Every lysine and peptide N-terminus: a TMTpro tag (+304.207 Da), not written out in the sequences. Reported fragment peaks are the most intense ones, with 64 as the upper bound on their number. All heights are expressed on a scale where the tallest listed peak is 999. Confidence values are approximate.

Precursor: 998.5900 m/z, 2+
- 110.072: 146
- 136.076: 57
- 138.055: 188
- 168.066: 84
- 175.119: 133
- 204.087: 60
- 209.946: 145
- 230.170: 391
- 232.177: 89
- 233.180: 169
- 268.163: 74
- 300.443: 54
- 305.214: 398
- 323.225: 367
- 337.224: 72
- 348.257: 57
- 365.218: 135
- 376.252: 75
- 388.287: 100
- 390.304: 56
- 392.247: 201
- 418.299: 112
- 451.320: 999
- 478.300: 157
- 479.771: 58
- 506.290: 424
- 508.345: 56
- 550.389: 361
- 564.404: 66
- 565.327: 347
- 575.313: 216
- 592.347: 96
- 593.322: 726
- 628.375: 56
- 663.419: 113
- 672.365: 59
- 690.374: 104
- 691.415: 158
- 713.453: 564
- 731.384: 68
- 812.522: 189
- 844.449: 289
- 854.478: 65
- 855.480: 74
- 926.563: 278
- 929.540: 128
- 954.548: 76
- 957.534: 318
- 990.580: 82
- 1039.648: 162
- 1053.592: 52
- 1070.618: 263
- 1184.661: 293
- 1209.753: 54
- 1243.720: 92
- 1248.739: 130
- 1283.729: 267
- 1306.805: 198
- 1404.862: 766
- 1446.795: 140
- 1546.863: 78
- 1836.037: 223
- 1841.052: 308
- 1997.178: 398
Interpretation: SNSPPGLLNVYVK, 99%
PTMs: only the fixed ones
Formula: C79[13C]14H152N18[15N]4O25
Monoisotopic mass: 1995.1650 Da
Bonds covered: 12 of 12
Species: Homo sapiens
Residues the ladder does not order: none
Peaks accounted for: Imm-Y = 136.076, PGL internal = 268.163, intact tag = 305.214, PPGL internal = 365.218, b1 = 392.247, y1 = 451.320, PPGLL internal = 478.300, b2 = 506.290, y2 = 550.389, a3 = 565.327, b3-H2O = 575.313, PPGLLN internal = 592.347, b3 = 593.322, b4-H2O = 672.365, b4 = 690.374, y3 = 713.453, y4 = 812.522, b6 = 844.449, y5 = 926.563, a7 = 929.540, b7 = 957.534, y6 = 1039.648, b8-NH3 = 1053.592, b8 = 1070.618, b9 = 1184.661, y8 = 1209.753, b10 = 1283.729, y9 = 1306.805, b11 = 1446.795

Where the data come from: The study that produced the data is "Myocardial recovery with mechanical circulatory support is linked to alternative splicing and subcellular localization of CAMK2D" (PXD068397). The specimen is from Homo sapiens. Proteolysis: trypsin. MS instrument: Q Exactive HF-X. Multiply charged fragments may be listed at their singly charged m/z, since the data were charge-deconvoluted.